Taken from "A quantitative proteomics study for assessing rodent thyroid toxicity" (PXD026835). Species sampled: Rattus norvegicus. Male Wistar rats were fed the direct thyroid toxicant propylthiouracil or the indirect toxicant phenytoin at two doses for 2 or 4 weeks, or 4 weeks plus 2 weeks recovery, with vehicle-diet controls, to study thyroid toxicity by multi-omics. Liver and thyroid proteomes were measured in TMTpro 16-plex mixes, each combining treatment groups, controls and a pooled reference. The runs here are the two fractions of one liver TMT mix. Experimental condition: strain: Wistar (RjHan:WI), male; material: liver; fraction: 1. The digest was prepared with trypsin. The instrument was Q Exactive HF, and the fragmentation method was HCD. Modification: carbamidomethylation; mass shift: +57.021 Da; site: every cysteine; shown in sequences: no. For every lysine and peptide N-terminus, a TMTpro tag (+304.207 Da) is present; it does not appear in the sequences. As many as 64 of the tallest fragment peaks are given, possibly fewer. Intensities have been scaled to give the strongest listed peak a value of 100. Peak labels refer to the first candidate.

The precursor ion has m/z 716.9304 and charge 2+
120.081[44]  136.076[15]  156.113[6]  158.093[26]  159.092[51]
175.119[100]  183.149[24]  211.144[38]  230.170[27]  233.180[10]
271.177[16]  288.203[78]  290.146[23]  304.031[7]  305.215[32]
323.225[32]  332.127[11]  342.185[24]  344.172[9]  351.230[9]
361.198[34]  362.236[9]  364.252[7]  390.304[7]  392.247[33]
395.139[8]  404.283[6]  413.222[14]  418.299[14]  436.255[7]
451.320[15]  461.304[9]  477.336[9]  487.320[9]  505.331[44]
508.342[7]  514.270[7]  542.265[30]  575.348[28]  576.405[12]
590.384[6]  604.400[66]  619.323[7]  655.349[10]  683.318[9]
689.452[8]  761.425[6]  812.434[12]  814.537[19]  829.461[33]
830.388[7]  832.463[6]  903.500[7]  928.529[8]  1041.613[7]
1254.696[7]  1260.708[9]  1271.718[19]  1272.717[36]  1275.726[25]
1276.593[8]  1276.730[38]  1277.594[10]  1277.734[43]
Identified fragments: 175.119: y1 | 288.203: y2 | 619.323: y5 | 829.461: y7 | 928.529: y8 | 1041.613: y9 | 392.247: b1 | 505.331: b2 | 604.400: b3 | 814.537: b5 | 158.093: y1-NH3 | 271.177: y2-NH3 | 812.434: y7-NH3 | 487.320: b2-H2O | 364.252: a1 | 477.336: a2 | 576.405: a3 | 332.127: internal MAE | 342.185: internal PLM | 413.222: internal PLMA | 542.265: internal PLMAE | 655.349: internal PLMAEI | 305.215: tag ion
Suggested sequence: SLVPLMAEIR (0.99)
PTMs: only the fixed ones
Molecular formula: C58[13C]7H114N14[15N]2O17S
Backbone bonds with an ion: 6 of 9
Protein: Guanidino acid hydrolase, mitochondrial (Agmat, Q0D2L3)
Neutral mass: 1431.846 Da
Order taken from the database: P4-L5, M6-E8